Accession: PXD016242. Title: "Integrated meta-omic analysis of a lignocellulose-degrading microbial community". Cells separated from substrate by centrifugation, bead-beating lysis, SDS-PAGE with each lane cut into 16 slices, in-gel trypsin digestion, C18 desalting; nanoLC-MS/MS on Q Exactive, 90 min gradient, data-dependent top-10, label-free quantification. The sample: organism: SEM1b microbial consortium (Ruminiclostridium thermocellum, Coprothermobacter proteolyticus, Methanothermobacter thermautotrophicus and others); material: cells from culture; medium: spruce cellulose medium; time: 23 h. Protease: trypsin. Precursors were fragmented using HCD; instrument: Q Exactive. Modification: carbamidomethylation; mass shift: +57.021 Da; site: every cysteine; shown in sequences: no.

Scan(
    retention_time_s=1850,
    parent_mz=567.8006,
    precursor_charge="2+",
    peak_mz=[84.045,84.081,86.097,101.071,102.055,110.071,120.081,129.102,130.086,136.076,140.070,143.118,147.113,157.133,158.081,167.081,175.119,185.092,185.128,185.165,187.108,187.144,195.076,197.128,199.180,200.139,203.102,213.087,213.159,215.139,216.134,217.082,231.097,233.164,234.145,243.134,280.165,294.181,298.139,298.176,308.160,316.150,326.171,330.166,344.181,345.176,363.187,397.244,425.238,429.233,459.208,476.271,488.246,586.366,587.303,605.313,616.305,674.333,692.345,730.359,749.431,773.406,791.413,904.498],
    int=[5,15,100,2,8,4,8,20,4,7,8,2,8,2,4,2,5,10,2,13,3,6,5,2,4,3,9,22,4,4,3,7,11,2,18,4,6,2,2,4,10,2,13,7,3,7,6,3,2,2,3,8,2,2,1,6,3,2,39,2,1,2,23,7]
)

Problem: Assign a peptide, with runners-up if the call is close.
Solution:
- ETIVSELESK | 99%

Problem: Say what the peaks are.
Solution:
* 84.045 = immonium E-H2O
* 84.081 = immonium K-NH3
* 86.097 = immonium L/I
* 102.055 = a1
* 129.102 = y1-H2O
* 130.086 = y1-NH3
* 147.113 = y1
* 185.165 = internal-IV-CO
* 187.108 = internal-VS
* 187.144 = internal-TI-CO
* 197.128 = internal-TI-H2O
* 203.102 = a2
* 213.087 = b2-H2O
* 213.159 = internal-IV
* 215.139 = internal-TI
* 216.134 = y2-H2O
* 217.082 = internal-SE
* 231.097 = b2
* 234.145 = y2
* 243.134 = internal-EL
* 298.139 = internal-VSE-H2O
* 316.150 = internal-VSE
* 326.171 = b3-H2O
* 330.166 = internal-SEL
* 344.181 = b3
* 345.176 = y3-H2O
* 363.187 = y3
* 425.238 = b4-H2O
* 429.233 = internal-IVSE
* 459.208 = internal-SELE
* 476.271 = y4
* 587.303 = y5-H2O
* 605.313 = y5
* 674.333 = y6-H2O
* 692.345 = y6
* 773.406 = y7-H2O
* 791.413 = y7
* 904.498 = y8

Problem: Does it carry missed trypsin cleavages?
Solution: The peptide contains none.

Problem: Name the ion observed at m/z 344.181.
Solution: That peak, m/z 344.181, is b3: the first 3 residues (ETI), charge 1+.

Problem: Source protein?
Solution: Serine--tRNA ligase (serS, B5Y8D8, Coprothermobacter proteolyticus), residues 87 to 96.

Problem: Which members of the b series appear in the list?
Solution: b2 and b3.